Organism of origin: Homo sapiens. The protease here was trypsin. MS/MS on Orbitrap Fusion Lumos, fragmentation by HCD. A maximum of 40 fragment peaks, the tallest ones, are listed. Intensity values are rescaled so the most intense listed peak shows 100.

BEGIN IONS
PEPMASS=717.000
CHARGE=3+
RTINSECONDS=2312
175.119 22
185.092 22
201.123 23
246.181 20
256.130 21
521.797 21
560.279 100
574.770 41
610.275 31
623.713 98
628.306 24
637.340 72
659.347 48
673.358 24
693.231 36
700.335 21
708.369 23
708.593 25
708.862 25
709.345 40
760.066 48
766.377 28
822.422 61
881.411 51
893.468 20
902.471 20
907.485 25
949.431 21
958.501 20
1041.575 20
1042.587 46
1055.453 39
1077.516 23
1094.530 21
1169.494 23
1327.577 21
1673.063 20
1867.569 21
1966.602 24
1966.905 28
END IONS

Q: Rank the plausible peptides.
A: QAHLC(+57.02)VLASNC(+71.04)DEPMYVK
Reliability: 90%
Close rivals: none

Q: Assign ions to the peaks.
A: 637.340 = y5 | 822.422 = b7 | 881.411 = y7 | 709.345 = b6 | 1055.453 = y8 | 610.275 = b5 | 766.377 = y6 | 1169.494 = y9 | 1077.516 = b10-NH3 | 1094.530 = b10 | 1327.577 = y11 | 246.181 = y2 | 893.468 = b8

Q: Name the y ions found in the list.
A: y2, y5, y6, y7, y8, y9 and y11.